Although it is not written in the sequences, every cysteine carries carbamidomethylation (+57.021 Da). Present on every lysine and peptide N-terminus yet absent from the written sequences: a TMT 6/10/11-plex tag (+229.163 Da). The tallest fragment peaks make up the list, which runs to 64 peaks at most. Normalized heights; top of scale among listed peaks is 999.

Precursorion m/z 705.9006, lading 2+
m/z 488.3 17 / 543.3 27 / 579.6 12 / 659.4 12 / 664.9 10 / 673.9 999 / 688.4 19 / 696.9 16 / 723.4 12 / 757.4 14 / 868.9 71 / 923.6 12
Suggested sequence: EESISLM(+15.99)K (highly likely, 90%)
Formula: C55[13C]8H109N11[15N]2O20S | Matched intensity: 0% | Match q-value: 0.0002 | Protein's organism: Homo sapiens

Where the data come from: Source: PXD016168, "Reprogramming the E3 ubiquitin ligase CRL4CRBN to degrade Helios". The sample under study is from Homo sapiens. Recorded for this sample: run type: fraction series; strain: Jurkat; material: cells; health: T-cell acute lymphoblastic leukemia cell line; time: 4 hours; tmt channels: vehicle (DMSO) x3, ALV1 1 µM, ALV2 1 µM; fraction: 4. Peptides were produced with trypsin as the protease. Recorded with CID fragmentation (instrument: Orbitrap Fusion Lumos). Low-resolution MS/MS; allow 0.5 m/z on fragment masses.